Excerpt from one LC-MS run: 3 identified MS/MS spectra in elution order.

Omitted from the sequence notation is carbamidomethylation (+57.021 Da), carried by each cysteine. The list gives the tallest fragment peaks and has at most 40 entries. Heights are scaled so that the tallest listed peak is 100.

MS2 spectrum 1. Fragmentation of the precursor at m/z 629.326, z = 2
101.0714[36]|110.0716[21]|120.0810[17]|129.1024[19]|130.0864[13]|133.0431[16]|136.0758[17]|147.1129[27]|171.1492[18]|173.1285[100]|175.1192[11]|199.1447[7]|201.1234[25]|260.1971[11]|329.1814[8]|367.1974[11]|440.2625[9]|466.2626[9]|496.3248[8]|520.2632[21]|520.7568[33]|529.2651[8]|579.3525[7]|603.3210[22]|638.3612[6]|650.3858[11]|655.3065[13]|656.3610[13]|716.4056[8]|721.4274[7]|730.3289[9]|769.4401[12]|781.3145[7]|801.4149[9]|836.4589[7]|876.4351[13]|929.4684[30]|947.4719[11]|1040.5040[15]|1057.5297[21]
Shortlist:
1) SIQCICHVIK, probability 99%
Mods: only the fixed ones
Molecular formula: C53H92N16O15S2
Matched intensity: 63%
Backbone bonds with an ion: 7 of 9
Neutral mass: 1256.637 Da
Explained peaks:
- imm Q, 101.0714
- imm H, 110.0716
- y1-H2O, 129.1024
- y1-NH3, 130.0864
- imm C(cam), 133.0431
- y1, 147.1129
- a2, 173.1285
- b2, 201.1234
- y2, 260.1971
- b3, 329.1814
- y4, 496.3248
- y8-NH3^2, 520.7568
- y8^2, 529.2651
- y5, 656.3610
- y6, 769.4401
- y7, 929.4684
- y8-NH3, 1040.5040
- y8, 1057.5297

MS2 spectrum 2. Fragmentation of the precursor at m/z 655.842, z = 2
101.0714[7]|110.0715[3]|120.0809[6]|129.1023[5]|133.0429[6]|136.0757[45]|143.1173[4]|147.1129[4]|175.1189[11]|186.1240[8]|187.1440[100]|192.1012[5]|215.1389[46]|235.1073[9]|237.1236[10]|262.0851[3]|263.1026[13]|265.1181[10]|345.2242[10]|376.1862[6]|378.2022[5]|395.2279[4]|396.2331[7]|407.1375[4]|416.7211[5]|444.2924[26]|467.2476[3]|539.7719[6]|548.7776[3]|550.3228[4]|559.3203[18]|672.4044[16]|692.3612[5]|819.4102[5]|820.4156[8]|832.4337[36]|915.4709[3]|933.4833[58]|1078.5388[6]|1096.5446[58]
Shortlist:
1) TLYTCLDVGLR, probability 99%
Mods: only the fixed ones
Molecular formula: C57H95N15O18S
Matched intensity: 82%
Backbone bonds with an ion: 8 of 10
Neutral mass: 1309.669 Da
Explained peaks:
- imm C(cam), 133.0429
- imm Y, 136.0757
- y1, 175.1189
- a2, 187.1440
- b2, 215.1389
- internal YT-CO, 237.1236
- internal TC, 262.0851
- internal YT, 265.1181
- y3, 345.2242
- b3, 378.2022
- y7^2, 416.7211
- y4, 444.2924
- y8^2, 467.2476
- y9-H2O^2, 539.7719
- y9^2, 548.7776
- y5, 559.3203
- y6, 672.4044
- y7, 832.4337
- y8-H2O, 915.4709
- y8, 933.4833
- y9-H2O, 1078.5388
- y9, 1096.5446

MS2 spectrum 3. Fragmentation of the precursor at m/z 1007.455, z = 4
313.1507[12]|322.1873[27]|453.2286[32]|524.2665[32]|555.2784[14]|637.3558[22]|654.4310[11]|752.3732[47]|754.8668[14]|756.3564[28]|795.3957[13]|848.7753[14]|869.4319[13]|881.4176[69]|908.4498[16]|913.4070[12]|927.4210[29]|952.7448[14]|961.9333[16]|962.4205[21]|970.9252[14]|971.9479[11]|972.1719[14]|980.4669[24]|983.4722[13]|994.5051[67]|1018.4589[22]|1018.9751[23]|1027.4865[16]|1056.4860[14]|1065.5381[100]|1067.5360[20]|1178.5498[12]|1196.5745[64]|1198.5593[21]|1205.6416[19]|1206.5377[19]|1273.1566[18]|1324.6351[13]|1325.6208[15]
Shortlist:
1) [Carbamyl]-M[Oxidation]AAISESNINLCGSHCGVSIGEDGPSQMALEDLAMFR, probability 90%
Mods: carbamylation on the N-terminus and oxidation on M1
Molecular formula: C164H264N48O60S5
Matched intensity: 51%
Backbone bonds with an ion: 11 of 36
Neutral mass: 4025.791 Da
Explained peaks:
- internal PSQ, 313.1507
- y2, 322.1873
- y3, 453.2286
- y4, 524.2665
- y5, 637.3558
- y6, 752.3732
- y13^2, 754.8668
- y7, 881.4176
- y8, 994.5051
- y9, 1065.5381
- y10, 1196.5745
- y11, 1324.6351

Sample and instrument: The sample was obtained from Homo sapiens. Fragmented using HCD.